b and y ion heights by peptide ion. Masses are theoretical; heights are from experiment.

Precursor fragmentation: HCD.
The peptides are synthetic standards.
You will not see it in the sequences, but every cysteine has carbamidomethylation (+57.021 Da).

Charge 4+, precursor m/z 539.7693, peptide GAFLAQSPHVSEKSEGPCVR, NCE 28
129.066 6% b2 / 175.119 2% y1 / 266.139 1% y4++ / 276.134 23% b3 / 294.650 1% y5++ / 389.218 4% b4 / 402.687 1% y7++ / 460.255 2% b5 / 462.226 4% y12+++ / 466.735 2% y8++ /
494.577 6% y13+++ / 523.588 8% y14+++ / 523.595 8% b15+++ / 531.271 5% y4 / 566.274 12% y15+++ / 574.772 4% y10++ / 588.292 8% y5 / 589.953 100% y16+++ / 624.306 5% y11++ / 627.648 45% y17+++ /
675.346 5% b7 / 676.670 12% y18+++ / 692.836 5% y12++ / 717.335 3% y6 / 741.362 19% y13++ / 784.878 22% y14++ / 784.889 22% b15++ / 804.367 4% y7 / 848.907 8% y15++ / 884.426 12% y16++

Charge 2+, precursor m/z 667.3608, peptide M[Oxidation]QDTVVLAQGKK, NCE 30
147.113 14% y1 / 275.208 5% y2 / 276.101 54% b2 / 332.229 24% y3 / 391.128 36% b3 / 460.288 20% y4 / 492.176 23% b4 / 529.814 3% y10++ / 531.325 49% y5 / 591.244 12% b5 /
593.843 6% y11++ / 644.409 57% y6 / 690.313 11% b6 / 743.477 96% y7 / 803.397 5% b7 / 842.546 45% y8 / 874.434 1% b8 / 943.594 55% y9 / 1058.620 100% y10 / 1186.679 12% y11

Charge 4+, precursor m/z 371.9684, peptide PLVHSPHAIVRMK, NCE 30
147.113 23% y1 / 211.144 46% b2 / 224.139 32% b4++ / 267.655 4% b5++ / 310.213 5% b3 / 317.857 12% y8+++ / 318.184 4% b9+++ / 323.707 4% y5++ / 359.226 17% y6++ / 384.711 23% b7++ /
392.554 39% y10+++ / 403.240 5% b11+++ / 420.230 14% b8++ / 425.577 13% y11+++ / 427.755 79% y7++ / 434.254 16% y3 / 447.271 11% b4 / 463.271 4% y12+++ / 476.281 29% y8++ / 476.772 12% b9++ /
519.797 21% y9++ / 533.323 84% y4 / 588.327 23% y10++ / 646.407 74% y5 / 717.444 100% y6 / 854.503 16% y7 / 951.556 43% y8 / 1038.588 10% y9

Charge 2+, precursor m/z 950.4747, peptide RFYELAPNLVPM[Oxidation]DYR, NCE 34
175.119 13% y1 / 304.177 1% b2 / 338.182 100% y2 / 453.209 2% y3 / 467.240 1% b3 / 552.795 1% b9++ / 596.283 7% b4 / 697.297 1% y5 / 709.367 2% b5 / 780.404 8% b6 /
863.419 1% b14++ / 877.457 1% b7 / 909.450 2% y7 / 991.500 6% b8 / 1104.584 5% b9 / 1120.546 2% y9 / 1203.652 10% b10 / 1304.667 1% y11 / 1562.767 2% b13

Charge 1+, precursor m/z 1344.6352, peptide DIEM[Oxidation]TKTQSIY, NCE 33
229.118 39% b2 / 358.161 100% b3 / 505.196 78% b4 / 510.256 4% y4 / 606.244 50% b5 / 611.304 6% y5 / 734.339 21% b6 / 739.398 55% y6 / 835.387 64% b7 / 840.446 26% y7 /
963.445 38% b8 / 987.482 8% y8 / 1050.477 23% b9 / 1163.561 17% b10

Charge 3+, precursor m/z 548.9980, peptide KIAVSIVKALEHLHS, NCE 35
106.050 22% y1 / 242.186 18% b2 / 243.109 100% y2 / 313.223 8% b3 / 356.193 15% y3 / 356.242 1% b7++ / 368.193 2% y6++ / 403.711 7% y7++ / 412.292 9% b4 / 455.808 5% b9++ /
467.759 18% y8++ / 493.252 21% y4 / 499.324 13% b5 / 512.350 1% b10++ / 573.835 6% y10++ / 576.871 1% b11++ / 612.408 21% b6 / 617.351 22% y11++ / 622.294 17% y5 / 645.401 8% b12++ /
666.885 13% y12++ / 701.943 8% b13++ / 702.404 60% y13++ / 711.476 14% b7 / 735.378 19% y6 / 758.946 21% y14++ / 806.416 34% y7 / 934.510 22% y8 / 1033.579 11% y9 / 1146.663 2% y10 /
1233.695 3% y11

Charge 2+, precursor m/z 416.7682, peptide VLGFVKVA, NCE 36
189.123 11% y2 / 213.160 49% b2 / 270.181 16% b3 / 282.181 2% y5++ / 317.218 100% y3 / 416.287 20% y4 / 417.250 16% b4 / 516.318 1% b5 / 563.355 4% y5 / 620.377 20% y6 /
644.413 15% b6 / 733.461 4% y7

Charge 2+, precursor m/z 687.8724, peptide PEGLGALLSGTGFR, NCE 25
175.119 11% y1 / 227.103 60% b2 / 284.124 40% b3 / 322.187 3% y2 / 379.209 10% y3 / 397.208 64% b4 / 454.230 11% b5 / 480.257 6% y4 / 525.267 35% b6 / 537.278 33% y5 /
574.825 11% y12++ / 624.310 74% y6 / 638.351 41% b7 / 639.346 21% y13++ / 737.394 75% y7 / 751.435 26% b8 / 838.467 14% b9 / 850.478 53% y8 / 921.515 25% y9 / 978.537 100% y10 /
1091.621 11% y11 / 1148.642 59% y12 / 1277.685 10% y13

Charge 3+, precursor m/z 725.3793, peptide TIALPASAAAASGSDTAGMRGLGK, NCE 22
215.139 16% b2 / 286.176 30% b3 / 399.260 12% b4 / 689.841 1% y15++ / 725.359 100% y16++ / 760.878 1% y17++ / 804.394 2% y18++ / 839.912 2% y19++ / 867.493 2% b10 / 888.439 87% y20++ /
944.981 6% y21++ / 980.499 41% y22++ / 1149.568 1% y12

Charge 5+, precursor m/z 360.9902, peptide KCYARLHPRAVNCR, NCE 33
168.078 3% y2++ / 175.119 61% y1 / 225.100 3% y3++ / 227.116 1% b5+++ / 289.133 2% b2 / 291.489 6% y7+++ / 335.150 43% y2 / 340.171 12% b5++ / 388.203 21% y6++ / 394.882 8% b9+++ /
396.713 4% b6++ / 418.561 4% b10+++ / 426.904 2% y10+++ / 436.730 100% y7++ / 449.193 19% y3 / 450.583 19% y11+++ / 451.584 6% b11+++ / 465.242 5% b7++ / 504.937 17% y12+++ / 505.259 16% y8++ /
523.233 2% b4 / 548.261 4% y4 / 561.801 4% y9++ / 619.298 13% y5 / 775.399 3% y6

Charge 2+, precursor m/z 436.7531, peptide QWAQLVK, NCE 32
147.113 99% y1 / 246.181 56% y2 / 315.145 2% b2 / 359.265 43% y3 / 386.182 23% b3 / 487.324 23% y4 / 514.241 5% b4 / 558.361 100% y5 / 627.325 4% b5 / 726.393 4% b6 /
744.440 9% y6

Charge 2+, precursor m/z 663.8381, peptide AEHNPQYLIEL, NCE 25
132.102 8% y1 / 201.087 1% b2 / 261.145 33% y2 / 338.146 3% b3 / 339.154 2% b6++ / 374.229 17% y3 / 420.685 22% b7++ / 452.189 16% b4 / 477.227 86% b8++ / 487.313 3% y4 /
533.769 35% b9++ / 549.242 1% b5 / 598.291 23% b10++ / 650.376 2% y5 / 677.300 16% b6 / 840.363 37% b7 / 875.487 2% y7 / 953.448 100% b8 / 1066.532 85% b9 / 1195.574 11% b10

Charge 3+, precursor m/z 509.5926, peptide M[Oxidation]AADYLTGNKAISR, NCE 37
175.119 25% y1 / 219.080 27% b2 / 262.151 25% y2 / 287.687 8% y5++ / 290.117 9% b3 / 344.709 7% y6++ / 373.219 16% y7++ / 375.235 45% y3 / 405.144 7% b4 / 423.743 53% y8++ /
446.272 100% y4 / 480.285 30% y9++ / 561.817 18% y10++ / 568.207 3% b5 / 574.367 31% y5 / 619.330 13% y11++ / 654.849 10% y12++ / 688.410 18% y6 / 690.367 6% y13++ / 745.432 70% y7 /
846.479 93% y8 / 959.563 24% y9 / 1122.627 5% y10 / 1237.654 2% y11